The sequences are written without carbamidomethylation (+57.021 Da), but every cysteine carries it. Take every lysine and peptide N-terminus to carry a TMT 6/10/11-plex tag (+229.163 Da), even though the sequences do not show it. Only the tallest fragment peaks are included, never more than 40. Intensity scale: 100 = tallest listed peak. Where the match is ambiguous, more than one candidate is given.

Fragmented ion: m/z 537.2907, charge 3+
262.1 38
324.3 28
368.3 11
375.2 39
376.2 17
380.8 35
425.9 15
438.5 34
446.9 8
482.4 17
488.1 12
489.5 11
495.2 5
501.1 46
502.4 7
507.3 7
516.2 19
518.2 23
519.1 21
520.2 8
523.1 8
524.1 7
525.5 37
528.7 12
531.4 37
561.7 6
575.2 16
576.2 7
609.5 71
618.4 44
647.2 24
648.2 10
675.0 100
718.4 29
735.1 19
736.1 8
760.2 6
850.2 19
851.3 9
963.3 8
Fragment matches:
262.1,y2 +SR
375.2,y3 +L
488.1,y4 +I
575.2,y5 +S
735.1,y6 +C
368.3,y6++
850.2,y7 +D
425.9,y7++
963.3,y8 +L
482.4,y8++
647.2,b4
324.3,b4++
760.2,b5 +L
438.5,b6++ +D
518.2,b7++ +C
561.7,b8++ +S
618.4,b9++ +I
675.0,b10++ +L
718.4,b11++ +S
501.1,b3-H2O
609.5,b9-H2O++
531.4,prec-H2O+++
576.2,y5 M+1
648.2,b4 M+1
736.1,y6 M+1
851.3,y7 M+1
Best candidate: AAFQLDCSILSR (near certain)
Modified residues: only the fixed ones
Theoretical neutral mass: 1608.8497 Da
Precursor mass error: +0.4 ppm
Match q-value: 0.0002
Source protein: Immunoglobulin superfamily member 3 (Igsf3, Q6ZQA6)
Position in protein: 968-979
Neutral mass: 1608.850 Da

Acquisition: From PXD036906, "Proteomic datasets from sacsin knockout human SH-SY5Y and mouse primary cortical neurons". This one is from Mus musculus. The digesting enzyme was trypsin. Fragment ions were generated by CID. Fragment m/z values are accurate only to about 0.5.